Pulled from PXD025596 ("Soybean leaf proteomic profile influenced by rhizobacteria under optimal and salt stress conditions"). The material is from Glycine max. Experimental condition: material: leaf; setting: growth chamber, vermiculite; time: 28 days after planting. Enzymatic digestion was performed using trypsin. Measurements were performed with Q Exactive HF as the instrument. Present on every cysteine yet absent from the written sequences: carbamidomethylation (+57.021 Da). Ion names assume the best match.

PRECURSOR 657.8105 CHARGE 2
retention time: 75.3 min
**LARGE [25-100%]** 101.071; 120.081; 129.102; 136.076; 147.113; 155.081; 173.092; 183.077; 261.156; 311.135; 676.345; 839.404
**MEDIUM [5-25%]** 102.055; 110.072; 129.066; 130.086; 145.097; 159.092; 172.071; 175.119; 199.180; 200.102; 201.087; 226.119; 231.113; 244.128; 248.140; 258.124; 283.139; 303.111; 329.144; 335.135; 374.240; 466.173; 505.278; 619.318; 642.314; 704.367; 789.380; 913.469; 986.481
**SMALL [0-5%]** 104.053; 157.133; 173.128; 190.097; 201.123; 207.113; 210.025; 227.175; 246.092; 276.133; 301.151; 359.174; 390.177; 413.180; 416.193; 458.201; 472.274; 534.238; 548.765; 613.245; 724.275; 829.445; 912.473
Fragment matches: 147.113 y1, 261.156 y2, 374.240 y3, 505.278 y4, 619.318 y5, 676.345 y6, 839.404 y7, 986.481 y8, 201.087 b2, 329.144 b3, 129.102 y1-H2O, 130.086 y1-NH3, 244.128 y2-NH3, 183.077 b2-H2O, 311.135 b3-H2O, 458.201 b4-H2O, 102.055 a1, 173.092 a2, 301.151 a3, 172.071 internal GN, 200.102 internal AQ, 246.092 internal NM, 248.140 internal QF-CO, 276.133 internal QF, 303.111 internal GNM, 335.135 internal YGN, 359.174 internal NMI, 416.193 internal GNMI, 466.173 internal YGNM, 101.071 Q immonium, 104.053 M immonium, 120.081 F immonium, 136.076 Y immonium
Best candidate: EAQFYGNMINK (prob. 99%)
Modified residues: none
Precursor mass error: -0.7 ppm
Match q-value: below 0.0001
Measured neutral mass: 1313.606 Da
Stretches of unproven order: E1-A2